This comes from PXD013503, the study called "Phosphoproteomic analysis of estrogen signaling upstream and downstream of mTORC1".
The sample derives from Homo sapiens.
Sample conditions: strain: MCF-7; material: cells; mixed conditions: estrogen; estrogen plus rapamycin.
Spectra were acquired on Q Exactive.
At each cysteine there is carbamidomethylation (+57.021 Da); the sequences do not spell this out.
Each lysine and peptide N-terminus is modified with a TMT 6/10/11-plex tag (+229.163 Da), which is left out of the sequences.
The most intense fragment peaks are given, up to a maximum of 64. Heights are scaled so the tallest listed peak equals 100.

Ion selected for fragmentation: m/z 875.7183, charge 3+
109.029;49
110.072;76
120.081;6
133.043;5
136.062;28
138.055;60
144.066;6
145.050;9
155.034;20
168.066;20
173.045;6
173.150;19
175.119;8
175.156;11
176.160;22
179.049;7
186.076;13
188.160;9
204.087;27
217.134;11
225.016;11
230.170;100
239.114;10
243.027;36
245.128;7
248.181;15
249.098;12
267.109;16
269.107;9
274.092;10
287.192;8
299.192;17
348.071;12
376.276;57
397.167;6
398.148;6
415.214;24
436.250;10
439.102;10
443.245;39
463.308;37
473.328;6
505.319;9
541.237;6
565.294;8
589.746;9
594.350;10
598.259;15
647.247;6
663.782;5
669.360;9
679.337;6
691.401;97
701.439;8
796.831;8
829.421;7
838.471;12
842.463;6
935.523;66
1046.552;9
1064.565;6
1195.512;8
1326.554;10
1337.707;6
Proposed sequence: S[Phospho]HENCNQNMHEPFPMSK (99%)
PTMs: phosphorylation on S1 | Chemical formula: C101[13C]8H168N29[15N]2O36PS3 | Monoisotopic mass: 2624.1377 Da | Explained intensity: 48% | Bonds covered: 9 of 16 | Protein: Serine/threonine-protein kinase 3 (STK3, Q13188) | Residues: 406-422 | Measured neutral mass: 2624.133 Da
Peak labels:
110.07  H immonium
120.08  F immonium
133.04  C(cam) immonium
230.17  intact tag
376.28  y1
397.17  b1
398.15  int(MHE)
436.25  b2-H3PO4
463.31  y2
541.24  b7-H3PO4++
565.29  b3-H3PO4
594.35  y3
598.26  b8-H3PO4++
647.25  b8++
663.78  b9-H3PO4++
679.34  b4-H3PO4
691.40  y4
796.83  b11-H3PO4++
838.47  y5
935.52  y6
1046.55  y7-H2O
1064.57  y7
1195.51  b8-H3PO4
1326.55  b9-H3PO4